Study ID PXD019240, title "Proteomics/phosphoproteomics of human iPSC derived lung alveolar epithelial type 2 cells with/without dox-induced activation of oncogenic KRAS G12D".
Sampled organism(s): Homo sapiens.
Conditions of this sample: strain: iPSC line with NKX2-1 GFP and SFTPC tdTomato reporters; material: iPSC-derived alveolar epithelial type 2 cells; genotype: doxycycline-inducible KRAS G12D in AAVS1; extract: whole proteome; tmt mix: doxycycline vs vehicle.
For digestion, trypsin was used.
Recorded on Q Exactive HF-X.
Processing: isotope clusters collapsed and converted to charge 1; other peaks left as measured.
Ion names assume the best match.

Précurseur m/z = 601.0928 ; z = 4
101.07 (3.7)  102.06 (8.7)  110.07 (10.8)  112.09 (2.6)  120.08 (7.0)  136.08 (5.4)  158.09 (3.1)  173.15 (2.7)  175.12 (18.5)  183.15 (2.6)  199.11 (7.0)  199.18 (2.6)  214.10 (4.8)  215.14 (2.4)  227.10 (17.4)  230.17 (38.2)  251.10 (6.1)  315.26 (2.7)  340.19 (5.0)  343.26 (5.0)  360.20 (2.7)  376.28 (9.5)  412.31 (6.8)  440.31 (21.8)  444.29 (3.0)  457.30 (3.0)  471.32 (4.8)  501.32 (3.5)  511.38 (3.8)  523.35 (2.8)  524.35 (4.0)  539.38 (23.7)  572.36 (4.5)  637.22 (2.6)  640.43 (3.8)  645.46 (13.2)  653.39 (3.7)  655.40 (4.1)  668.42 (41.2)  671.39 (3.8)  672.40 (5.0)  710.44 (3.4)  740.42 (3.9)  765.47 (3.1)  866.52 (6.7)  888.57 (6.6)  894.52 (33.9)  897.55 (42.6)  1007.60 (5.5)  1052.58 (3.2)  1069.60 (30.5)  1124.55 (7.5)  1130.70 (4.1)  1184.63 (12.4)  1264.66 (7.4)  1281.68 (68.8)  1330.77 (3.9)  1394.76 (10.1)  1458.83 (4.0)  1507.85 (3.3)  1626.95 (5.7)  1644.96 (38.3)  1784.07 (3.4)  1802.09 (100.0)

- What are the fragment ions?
  102.06 is Imm-E | 110.07 is Imm-H | 112.09 is Imm-R-NH3 | 158.09 is y1-NH3 | 175.12 is y1 | 199.11 is int EP-CO | 227.10 is int EP | 230.17 is cleaved tag | 340.19 is int PEI | 412.31 is a2 | 440.31 is b2 | 511.38 is a3 | 539.38 is b3 | 637.22 is int PDGDHD | 640.43 is a4 | 645.46 is y3 | 668.42 is b4 | 765.47 is b5 | 866.52 is a6 | 894.52 is b6 | 897.55 is y5 | 1007.60 is b7 | 1069.60 is y7 | 1184.63 is y8 | 1281.68 is y9 | 1394.76 is y10 | 1507.85 is y11

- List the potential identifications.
  1. (+229.16)-PIVEPEILPDGDHDLK(+229.16)R, confident

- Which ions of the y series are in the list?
  y1, y3, y5, y7, y8, y9, y10 and y11.

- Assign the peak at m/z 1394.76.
  The ion y10 gives the peak at m/z 1394.76; it corresponds to the last 10 residues (LPDGDHDLKR), charge 1+.

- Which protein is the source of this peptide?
  Fructose-bisphosphate aldolase C (ALDOC, P09972), residues 185 to 201; it is shared, with other genes numbering 1.

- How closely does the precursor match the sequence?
  With a calculated m/z of 601.0927, the error comes to +0.1 ppm.